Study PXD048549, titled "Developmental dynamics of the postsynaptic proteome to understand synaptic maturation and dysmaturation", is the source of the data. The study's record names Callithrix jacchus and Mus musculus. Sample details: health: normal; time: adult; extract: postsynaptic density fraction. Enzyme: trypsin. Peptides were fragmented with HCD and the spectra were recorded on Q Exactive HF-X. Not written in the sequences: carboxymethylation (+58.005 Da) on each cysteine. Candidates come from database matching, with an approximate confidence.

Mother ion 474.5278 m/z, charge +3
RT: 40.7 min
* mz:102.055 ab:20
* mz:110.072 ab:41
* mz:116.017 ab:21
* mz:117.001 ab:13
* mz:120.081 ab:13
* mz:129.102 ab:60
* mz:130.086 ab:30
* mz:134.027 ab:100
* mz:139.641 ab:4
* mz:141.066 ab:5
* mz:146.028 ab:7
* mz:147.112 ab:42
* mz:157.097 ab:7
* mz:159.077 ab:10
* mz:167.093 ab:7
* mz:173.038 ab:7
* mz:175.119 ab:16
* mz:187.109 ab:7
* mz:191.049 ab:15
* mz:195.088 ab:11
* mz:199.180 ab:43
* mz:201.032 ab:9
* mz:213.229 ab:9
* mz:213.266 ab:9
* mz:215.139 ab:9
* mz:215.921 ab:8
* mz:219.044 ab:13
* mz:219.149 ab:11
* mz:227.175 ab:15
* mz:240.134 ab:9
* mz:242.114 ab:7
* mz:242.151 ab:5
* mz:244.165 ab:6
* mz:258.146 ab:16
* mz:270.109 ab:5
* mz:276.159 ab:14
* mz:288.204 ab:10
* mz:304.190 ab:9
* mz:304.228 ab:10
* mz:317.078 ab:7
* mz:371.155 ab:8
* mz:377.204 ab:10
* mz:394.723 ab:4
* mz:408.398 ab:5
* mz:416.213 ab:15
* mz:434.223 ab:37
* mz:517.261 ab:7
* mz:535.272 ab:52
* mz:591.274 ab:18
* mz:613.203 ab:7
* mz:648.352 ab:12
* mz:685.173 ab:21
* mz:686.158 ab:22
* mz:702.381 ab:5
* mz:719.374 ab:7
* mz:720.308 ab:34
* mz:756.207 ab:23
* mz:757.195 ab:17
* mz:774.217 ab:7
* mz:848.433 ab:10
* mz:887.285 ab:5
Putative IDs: {"CGCGHEALTGTEK": "very strong, 99%"}
Elemental formula: C55H88N16O24S2
Calculated mass: 1420.5599 Da
Mass error: +1.2 ppm
Bonds covered: 8 of 12
Precursor neutral mass: 1420.562 Da
Specificity: one end was not made by the enzyme
Explained peaks: 102.055 imm. E, 110.072 imm. H, 129.102 y1-H2O+, 130.086 y1-NH3+, 134.027 a1+, 141.066 TG-H2O internal, 147.112 y1+, 159.077 TG internal, 167.093 GH-CO internal, 191.049 a2+, 195.088 GH internal, 201.032 b2-H2O+, 215.139 LT internal, 219.044 b2+, 258.146 y2-H2O+, 276.159 y2+, 377.204 y3+, 416.213 y4-H2O+, 434.223 y4+, 517.261 y5-H2O+, 535.272 y5+, 648.352 y6+, 685.173 b6-H2O+, 756.207 b7-H2O+, 774.217 b7+, 848.433 y8+